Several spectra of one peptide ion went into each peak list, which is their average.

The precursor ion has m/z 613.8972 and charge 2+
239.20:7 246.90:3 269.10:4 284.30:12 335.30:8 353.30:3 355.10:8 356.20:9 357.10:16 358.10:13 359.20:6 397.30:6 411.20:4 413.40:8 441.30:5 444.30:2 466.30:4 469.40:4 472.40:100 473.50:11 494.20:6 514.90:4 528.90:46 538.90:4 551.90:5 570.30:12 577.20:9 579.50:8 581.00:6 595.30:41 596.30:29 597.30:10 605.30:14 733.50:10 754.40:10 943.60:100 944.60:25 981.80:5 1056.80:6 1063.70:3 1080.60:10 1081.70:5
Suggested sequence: GILPLLFNIVK - almost certain, 99%
Elemental formula: C61H103N13O13
Calculated mass: 1225.7798 Da
From protein: Nucleoporin nup184 (nup184, Q9P7M8)
Position in protein: 1475-1485
Protein's organism: Schizosaccharomyces pombe
Order taken from the database: G1-I2, P4-L5, L6-F7, N8-I9
Ion assignments:
* 284.30 = b3
* 353.30 = a4
* 466.30 = a5
* 472.40 = y8(2+)
* 494.20 = b5
* 528.90 = y9(2+)
* 579.50 = a6
* 733.50 = y6
* 754.40 = b7
* 943.60 = y8
* 944.60 = y8 M+1
* 981.80 = b9
* 1056.80 = y9
* 1063.70 = b10-NH3
* 1080.60 = b10
* 1081.70 = b10 M+1

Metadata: Origin (species): Schizosaccharomyces pombe. Fragmentation mode: CID. Fragment m/z values are accurate only to about 0.5.